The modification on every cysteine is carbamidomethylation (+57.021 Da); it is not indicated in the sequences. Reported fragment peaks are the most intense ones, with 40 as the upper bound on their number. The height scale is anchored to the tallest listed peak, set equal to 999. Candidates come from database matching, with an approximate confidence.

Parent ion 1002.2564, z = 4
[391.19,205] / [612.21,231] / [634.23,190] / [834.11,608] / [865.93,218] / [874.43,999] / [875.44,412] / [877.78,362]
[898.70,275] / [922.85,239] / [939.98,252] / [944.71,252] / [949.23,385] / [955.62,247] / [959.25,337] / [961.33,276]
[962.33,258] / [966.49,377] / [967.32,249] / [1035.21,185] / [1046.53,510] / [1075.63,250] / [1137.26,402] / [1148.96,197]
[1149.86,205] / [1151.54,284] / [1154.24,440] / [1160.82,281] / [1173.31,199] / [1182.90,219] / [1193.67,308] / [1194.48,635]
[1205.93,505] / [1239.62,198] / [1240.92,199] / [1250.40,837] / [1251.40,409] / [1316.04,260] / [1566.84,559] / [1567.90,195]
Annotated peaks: y3+ +TDR 391.19; y8+ 874.43; y10+ +GD 1046.53; b22++ 1194.48; b23++ +I 1250.40; b24++ +M 1316.04; b29++ 1566.84; y27-H2O+++ 955.62; y8+ M+1 875.44
Sequence: GIEILNQVQESLPELSN(deam)HASILIMLTDGDPTEGVTDR
Confidence: 35%
Next best: GIEILN(deam)QVQESLPELSNHASILIMLTDGDPTEGVTDR [15%]; GIEILNQVQESLPELSNHASILIMLTDGDPTEGVTDR selected as M+1 [10%]; GIEILNQVQ(deam)ESLPELSNHASILIMLTDGDPTEGVTDR [5%]; none of these [35%]
Precursor neutral mass: 4004.996 Da

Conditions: Material from Homo sapiens was analysed. Sample details: material: serum; extract: affinity purification. The enzyme used for digestion was trypsin. Fragmentation: CID; instrument: LTQ Orbitrap Velos. Low-resolution MS/MS; allow 0.5 m/z on fragment masses.